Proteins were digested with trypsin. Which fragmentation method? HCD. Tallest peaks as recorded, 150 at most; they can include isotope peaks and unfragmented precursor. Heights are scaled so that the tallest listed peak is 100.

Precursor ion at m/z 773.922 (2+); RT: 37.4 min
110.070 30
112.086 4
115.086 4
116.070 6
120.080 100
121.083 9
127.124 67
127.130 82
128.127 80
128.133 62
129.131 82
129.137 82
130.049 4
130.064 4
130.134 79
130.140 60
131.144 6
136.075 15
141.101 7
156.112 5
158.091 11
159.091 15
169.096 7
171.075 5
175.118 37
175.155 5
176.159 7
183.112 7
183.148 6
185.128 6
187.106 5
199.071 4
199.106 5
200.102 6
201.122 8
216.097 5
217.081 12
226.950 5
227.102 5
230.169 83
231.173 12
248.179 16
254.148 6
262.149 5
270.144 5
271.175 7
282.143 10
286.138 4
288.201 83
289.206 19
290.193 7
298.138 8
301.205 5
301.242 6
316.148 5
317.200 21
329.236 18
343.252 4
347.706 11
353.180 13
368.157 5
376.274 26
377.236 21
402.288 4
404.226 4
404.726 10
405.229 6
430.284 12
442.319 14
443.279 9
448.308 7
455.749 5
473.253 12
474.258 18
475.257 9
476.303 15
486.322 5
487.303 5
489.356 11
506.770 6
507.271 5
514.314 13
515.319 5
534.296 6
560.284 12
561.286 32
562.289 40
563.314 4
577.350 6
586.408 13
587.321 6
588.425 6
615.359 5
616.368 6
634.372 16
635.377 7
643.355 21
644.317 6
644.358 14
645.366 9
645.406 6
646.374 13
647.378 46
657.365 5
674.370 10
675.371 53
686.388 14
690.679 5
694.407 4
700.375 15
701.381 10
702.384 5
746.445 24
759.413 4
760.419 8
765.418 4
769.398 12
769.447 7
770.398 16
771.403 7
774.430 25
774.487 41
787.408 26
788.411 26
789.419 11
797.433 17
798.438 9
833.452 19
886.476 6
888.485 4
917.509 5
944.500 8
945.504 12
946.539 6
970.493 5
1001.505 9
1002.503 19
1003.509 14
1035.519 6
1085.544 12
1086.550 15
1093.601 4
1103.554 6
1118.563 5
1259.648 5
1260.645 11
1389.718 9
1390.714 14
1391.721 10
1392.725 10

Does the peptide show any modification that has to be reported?
Yes; a TMT 6/10/11-plex tag on the N-terminus.

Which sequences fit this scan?
[TMT6plex]-SLFGYFLSDLR
Assignment confidence: very high
Alternatives: none

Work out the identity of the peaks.
mz,ion
112.086,immonium R-17
120.080,immonium F
121.083,immonium F 13C
127.124,tag reporter
127.130,tag reporter
128.127,tag reporter
128.133,tag reporter
129.131,tag reporter
129.137,tag reporter
130.134,tag reporter
130.140,tag reporter
131.144,tag reporter
136.075,immonium Y
158.091,y1-17
175.118,y1
230.169,cleaved tag
231.173,cleaved tag 13C
271.175,y2-17
288.201,y2
289.206,y2 13C
298.138,internal LSD-18
316.148,internal LSD
317.200,b1
368.157,internal FGY
402.288,a2
430.284,b2
577.350,b3
634.372,b4
635.377,b4 13C
797.433,b5
798.438,b5 13C
944.500,b6
970.493,y8
1259.648,b9
Looks chimeric with: [TMT6plex]-EDLVFIFWAPESAPLK[TMT6plex]/3 at m/z 774.10, with y1 376.274, y2 489.356, y3 586.408, b3 587.321, b4 686.388, b5 833.452, b6 946.539, b7 1093.601